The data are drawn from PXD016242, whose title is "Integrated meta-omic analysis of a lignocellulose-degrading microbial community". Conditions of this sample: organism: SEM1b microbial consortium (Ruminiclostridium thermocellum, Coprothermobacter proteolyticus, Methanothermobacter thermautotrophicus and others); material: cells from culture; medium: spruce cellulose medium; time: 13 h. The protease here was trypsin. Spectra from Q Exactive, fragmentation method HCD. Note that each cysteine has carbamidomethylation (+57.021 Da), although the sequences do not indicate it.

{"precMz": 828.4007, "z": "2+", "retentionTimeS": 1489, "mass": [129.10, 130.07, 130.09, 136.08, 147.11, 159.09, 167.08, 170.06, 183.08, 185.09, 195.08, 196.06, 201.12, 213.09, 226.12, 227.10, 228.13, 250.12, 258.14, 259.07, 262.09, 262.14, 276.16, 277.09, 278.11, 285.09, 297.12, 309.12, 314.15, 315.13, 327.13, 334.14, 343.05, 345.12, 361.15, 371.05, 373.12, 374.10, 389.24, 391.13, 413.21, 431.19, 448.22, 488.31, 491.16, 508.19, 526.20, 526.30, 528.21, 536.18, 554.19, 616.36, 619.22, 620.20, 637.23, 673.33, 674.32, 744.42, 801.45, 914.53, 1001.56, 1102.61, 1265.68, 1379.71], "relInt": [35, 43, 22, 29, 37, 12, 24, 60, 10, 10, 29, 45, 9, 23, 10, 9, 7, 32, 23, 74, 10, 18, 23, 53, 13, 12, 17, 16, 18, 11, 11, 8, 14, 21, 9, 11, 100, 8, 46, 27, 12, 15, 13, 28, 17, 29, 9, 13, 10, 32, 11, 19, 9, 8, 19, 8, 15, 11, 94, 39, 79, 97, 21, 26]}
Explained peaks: 147.11 (y_1), 276.16 (y_2), 389.24 (y_3), 488.31 (y_4), 616.36 (y_5), 744.42 (y_6), 801.45 (y_7), 914.53 (y_8), 1001.56 (y_9), 1102.61 (y_10), 1265.68 (y_11), 1379.71 (y_12), 277.09 (b_2), 391.13 (b_3), 554.19 (b_4), 129.10 (y_1-H2O), 130.09 (y_1-NH3), 258.14 (y_2-H2O), 213.09 (b_2-CH4SO), 259.07 (b_2-H2O), 327.13 (b_3-CH4SO), 373.12 (b_3-H2O), 374.10 (b_3-NH3), 536.18 (b_4-H2O), 637.23 (b_5-H2O), 526.20 (a_4), 201.12 (internal SL), 228.13 (internal QV), 250.12 (internal NY-CO), 262.09 (internal M[+15.9949]N), 278.11 (internal NY), 314.15 (internal GQQ), 413.21 (internal GQQV), 136.08 (Y immonium)
Candidate: EM[+15.9949]NYTSLGQQVLEK (near certain, 99%)
Modifications: oxidation on M2
Explained intensity: 68%
Bond coverage: 12 of 13
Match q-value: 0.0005
Protein: Translation initiation factor IF-3 (infC, A3DES8)
Protein positions: 121-134
Organism: Acetivibrio thermocellus
Stretches of unproven order: E1-M2